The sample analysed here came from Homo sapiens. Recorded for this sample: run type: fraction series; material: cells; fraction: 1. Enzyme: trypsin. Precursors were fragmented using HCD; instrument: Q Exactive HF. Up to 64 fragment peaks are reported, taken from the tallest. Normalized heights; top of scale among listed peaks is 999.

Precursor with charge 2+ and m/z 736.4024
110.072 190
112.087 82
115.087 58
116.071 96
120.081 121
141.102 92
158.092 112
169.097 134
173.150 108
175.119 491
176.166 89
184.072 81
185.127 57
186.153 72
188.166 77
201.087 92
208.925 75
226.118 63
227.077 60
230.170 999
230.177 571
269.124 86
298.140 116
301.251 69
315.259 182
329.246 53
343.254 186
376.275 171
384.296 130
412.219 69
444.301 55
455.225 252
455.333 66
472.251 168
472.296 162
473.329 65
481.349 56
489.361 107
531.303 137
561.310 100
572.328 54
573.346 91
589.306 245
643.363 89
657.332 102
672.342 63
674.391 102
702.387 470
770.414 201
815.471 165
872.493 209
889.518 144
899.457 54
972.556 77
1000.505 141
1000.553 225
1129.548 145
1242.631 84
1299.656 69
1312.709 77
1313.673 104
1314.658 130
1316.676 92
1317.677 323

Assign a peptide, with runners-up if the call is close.
[TMT6plex]-LETELGQPAER
Reliability: 99%

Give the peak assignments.
112.09 R-NH3 immonium
158.09 y1-NH3
175.12 y1
230.17 tag ion
298.14 int(PAE)
315.26 a1
343.25 b1
444.30 a2
455.23 y4-NH3
472.25 y4
472.30 b2
573.35 b3
657.33 y6
674.39 a4
702.39 b4
770.41 y7
815.47 b5
872.49 b6
899.46 y8
972.56 a7
1000.51 y9
1000.55 b7
1129.55 y10

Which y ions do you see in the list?
y1, y4, y6, y7, y8, y9 and y10.